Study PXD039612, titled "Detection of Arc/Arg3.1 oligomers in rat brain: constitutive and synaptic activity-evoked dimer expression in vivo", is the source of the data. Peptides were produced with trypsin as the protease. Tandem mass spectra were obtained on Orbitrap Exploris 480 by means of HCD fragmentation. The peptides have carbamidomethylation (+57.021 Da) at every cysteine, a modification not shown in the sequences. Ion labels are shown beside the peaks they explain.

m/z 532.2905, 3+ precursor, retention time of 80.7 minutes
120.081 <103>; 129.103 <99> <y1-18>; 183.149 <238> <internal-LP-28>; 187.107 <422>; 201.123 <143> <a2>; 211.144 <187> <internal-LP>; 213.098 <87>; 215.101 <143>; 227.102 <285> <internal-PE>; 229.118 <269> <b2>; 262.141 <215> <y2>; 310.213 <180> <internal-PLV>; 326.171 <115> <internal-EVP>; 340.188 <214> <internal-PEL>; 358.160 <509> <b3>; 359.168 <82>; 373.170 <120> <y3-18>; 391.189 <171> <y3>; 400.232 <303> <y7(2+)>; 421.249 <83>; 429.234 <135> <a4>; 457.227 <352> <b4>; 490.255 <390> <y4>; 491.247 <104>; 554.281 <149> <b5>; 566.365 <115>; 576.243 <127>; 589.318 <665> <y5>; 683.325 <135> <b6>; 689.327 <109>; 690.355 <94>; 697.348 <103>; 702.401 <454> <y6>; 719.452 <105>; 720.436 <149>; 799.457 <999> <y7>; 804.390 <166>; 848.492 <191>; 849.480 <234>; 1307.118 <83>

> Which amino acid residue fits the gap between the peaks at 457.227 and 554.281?
The peaks are 97.054 apart, matching proline (P) with residue mass 97.053.

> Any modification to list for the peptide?
No, none.

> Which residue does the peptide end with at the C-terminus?
K, that is, lysine.

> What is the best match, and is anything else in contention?
VEEVPELPLVVEDK 99%

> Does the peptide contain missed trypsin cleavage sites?
None.

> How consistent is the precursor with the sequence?
Against the calculated m/z of 532.2907, the error is -0.3 ppm.

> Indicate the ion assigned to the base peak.
The peak at m/z 799.457 is assigned to y7, which represents the last 7 residues (PLVVEDK), charge 1+.